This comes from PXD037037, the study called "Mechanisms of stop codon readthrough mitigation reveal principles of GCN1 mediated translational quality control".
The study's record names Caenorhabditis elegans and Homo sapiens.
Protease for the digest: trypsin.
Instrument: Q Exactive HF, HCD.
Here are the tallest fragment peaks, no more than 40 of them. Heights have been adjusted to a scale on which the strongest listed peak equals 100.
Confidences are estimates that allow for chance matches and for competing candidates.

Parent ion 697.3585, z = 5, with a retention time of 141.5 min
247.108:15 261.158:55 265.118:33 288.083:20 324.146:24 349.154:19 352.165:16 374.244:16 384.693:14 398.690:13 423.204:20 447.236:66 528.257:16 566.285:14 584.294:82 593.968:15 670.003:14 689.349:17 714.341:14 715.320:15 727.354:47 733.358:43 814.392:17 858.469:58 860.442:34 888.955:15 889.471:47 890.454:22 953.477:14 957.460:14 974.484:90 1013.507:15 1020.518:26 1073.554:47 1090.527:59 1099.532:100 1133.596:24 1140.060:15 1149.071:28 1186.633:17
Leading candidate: EYEHRVPLSSITHFTIDGDVLVNYIHWGGK
Assignment confidence: 90%
Chemical formula: C160H236N42O46 | Precursor mass error: +4.1 ppm | Protein match: 32 kDa GBP (lec-2, Q20684) | Position in protein: 1082-1111 | Observed mass: 3481.756 Da | Order not shown by the fragments: E1-R5, P7-F14, T15-D17, G18-D19, Y24-I25, G28-K30
Fragment assignments: 261.16 y3; 265.12 a2; 288.08 internal-DGD; 324.15 internal-HW; 349.15 b5-H2O++; 398.69 b6-H2O++; 447.24 y4; 528.26 internal-NYIH; 566.29 b14+++; 584.29 y5; 715.32 b5; 733.36 b19+++; 814.39 b6; 860.44 y7; 890.45 y24+++; 957.46 y8-NH3; 974.48 y8; 1013.51 b17++; 1073.55 y9; 1090.53 b19-H2O++; 1099.53 b19++; 1140.06 b20-H2O++; 1149.07 b20++; 1186.63 y10